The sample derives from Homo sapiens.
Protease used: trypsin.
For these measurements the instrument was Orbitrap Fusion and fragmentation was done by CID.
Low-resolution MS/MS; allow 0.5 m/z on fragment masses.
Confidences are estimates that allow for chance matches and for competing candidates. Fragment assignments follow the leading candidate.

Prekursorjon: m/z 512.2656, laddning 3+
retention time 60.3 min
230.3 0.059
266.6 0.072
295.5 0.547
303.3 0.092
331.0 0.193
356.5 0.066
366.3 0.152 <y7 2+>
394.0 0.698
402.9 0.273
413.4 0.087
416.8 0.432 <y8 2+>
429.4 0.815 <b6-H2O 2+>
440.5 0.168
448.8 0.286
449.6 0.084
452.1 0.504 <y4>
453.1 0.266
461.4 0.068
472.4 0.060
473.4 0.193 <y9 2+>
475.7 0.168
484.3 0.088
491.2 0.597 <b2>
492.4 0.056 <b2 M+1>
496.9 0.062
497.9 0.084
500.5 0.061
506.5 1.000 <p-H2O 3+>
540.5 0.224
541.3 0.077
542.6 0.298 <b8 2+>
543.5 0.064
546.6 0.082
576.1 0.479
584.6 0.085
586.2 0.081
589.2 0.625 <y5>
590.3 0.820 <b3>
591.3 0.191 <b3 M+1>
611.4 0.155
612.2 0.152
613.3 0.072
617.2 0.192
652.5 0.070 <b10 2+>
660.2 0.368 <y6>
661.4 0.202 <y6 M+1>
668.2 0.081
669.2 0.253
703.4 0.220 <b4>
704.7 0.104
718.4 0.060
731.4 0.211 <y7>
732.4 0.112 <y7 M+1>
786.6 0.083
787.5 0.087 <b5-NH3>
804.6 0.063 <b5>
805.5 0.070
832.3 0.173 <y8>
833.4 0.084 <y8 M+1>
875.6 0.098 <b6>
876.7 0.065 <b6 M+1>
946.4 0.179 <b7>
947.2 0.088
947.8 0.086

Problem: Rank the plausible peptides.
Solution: [TMT6plex]-NFVLTAAHC[Methylthio]AGR
Match confidence: very high, 99%
Also possible: nothing close

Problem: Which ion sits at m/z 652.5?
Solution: m/z: 652.5 | Ion: b10 2+ | Description: the first 10 residues (NFVLTAAHCA), charge 2+